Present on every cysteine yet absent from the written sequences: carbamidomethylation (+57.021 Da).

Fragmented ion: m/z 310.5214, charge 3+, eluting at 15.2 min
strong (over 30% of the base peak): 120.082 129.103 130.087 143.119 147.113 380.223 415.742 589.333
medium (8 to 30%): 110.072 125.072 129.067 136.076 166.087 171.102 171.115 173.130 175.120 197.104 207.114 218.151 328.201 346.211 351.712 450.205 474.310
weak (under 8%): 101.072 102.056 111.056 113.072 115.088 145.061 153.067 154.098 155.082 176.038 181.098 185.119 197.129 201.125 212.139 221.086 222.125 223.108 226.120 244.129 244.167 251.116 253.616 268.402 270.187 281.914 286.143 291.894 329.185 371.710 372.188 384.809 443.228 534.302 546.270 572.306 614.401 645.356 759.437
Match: VAGLDKQAK (very high)
Modifications: none
Bonds covered: 8 of 8
From protein: Mitochondrial ornithine transporter 1 (SLC25A15, Q9Y619)
Taxon: Homo sapiens
Order not fixed by the main ion series: none
Annotated peaks: 147.113 y1 +K, 218.151 y2 +A, 346.211 y3 +Q, 474.310 y4 +K, 589.333 y5 +D, 351.712 y6 2+ +L, 759.437 y7 +G, 380.223 y7 2+, 415.742 y8 2+ +A, 171.115 b2 +VA, 129.103 y1-H2O, 130.087 y1-NH3, 201.125 y2-NH3, 328.201 y3-H2O, 329.185 y3-NH3, 572.306 y5-NH3, 371.710 y7-NH3 2+, 143.119 a2, 129.067 internal AG, 244.129 internal DK, 286.143 internal GLD, 372.188 internal DKQ, 443.228 internal DKQA, 101.072 Imm-Q

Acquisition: The biological material was derived from Homo sapiens. The sample: method: Q Exactive, LC-MS/MS. Enzyme: trypsin. Fragmentation used: HCD.